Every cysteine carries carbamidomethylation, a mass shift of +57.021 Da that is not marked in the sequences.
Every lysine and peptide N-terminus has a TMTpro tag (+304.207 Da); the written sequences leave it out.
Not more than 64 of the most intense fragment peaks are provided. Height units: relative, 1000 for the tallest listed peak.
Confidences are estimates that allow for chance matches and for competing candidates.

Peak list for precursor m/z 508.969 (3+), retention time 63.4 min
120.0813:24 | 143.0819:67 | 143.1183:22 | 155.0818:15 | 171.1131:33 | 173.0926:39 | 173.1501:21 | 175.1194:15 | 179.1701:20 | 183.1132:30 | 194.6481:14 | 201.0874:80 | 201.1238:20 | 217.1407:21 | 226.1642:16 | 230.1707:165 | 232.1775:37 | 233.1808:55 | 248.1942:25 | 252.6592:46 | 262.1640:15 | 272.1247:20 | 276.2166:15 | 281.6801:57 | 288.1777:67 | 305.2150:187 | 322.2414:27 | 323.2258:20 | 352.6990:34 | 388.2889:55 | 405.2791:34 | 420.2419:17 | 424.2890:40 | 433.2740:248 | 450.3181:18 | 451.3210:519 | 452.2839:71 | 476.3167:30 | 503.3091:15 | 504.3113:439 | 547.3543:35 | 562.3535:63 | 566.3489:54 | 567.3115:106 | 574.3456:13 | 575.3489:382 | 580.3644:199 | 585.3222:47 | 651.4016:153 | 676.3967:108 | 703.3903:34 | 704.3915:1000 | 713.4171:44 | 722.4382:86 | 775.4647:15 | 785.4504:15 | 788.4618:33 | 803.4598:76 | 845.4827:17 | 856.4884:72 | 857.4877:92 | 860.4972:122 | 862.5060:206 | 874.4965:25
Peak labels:
* 451.3210 = y1 +K
* 226.1642 = y1(2+)
* 580.3644 = y2 +E
* 651.4016 = y3 +A
* 722.4382 = y4 +A
* 433.2740 = b1 +Q
* 504.3113 = b2 +A
* 575.3489 = b3 +A
* 704.3915 = b4 +E
* 803.4598 = b5 +V
* 874.4965 = b6 +A
* 562.3535 = y2-H2O
* 281.6801 = y2-H2O(2+)
* 785.4504 = b5-H2O
* 856.4884 = b6-H2O
* 405.2791 = a1
* 476.3167 = a2
* 547.3543 = a3
* 676.3967 = a4
* 775.4647 = a5
* 143.0819 = int AA
* 143.1183 = int VA-CO
* 171.1131 = int VA
* 173.0926 = int AE-CO
* 201.0874 = int AE
* 272.1247 = int AAE
* 305.2150 = whole tag
Hits:
  QAAEVAAEK | confident
Modified residues: only the fixed ones
Chemical formula: C54[13C]14H115N13[15N]4O21
Calculated monoisotopic mass: 1523.8805 Da
Bond coverage: 8 of 8
Protein match: Pre-mRNA-splicing factor RBM22 (Rbm22, Q4V7D7)
Organism: Rattus norvegicus
Stretches of unproven order: none

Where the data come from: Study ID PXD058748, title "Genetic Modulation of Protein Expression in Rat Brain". The sample analysed here came from Rattus norvegicus. The sample: material: whole brain. Proteolytic enzyme: trypsin. Tandem mass spectra were obtained on Orbitrap Fusion by means of HCD fragmentation.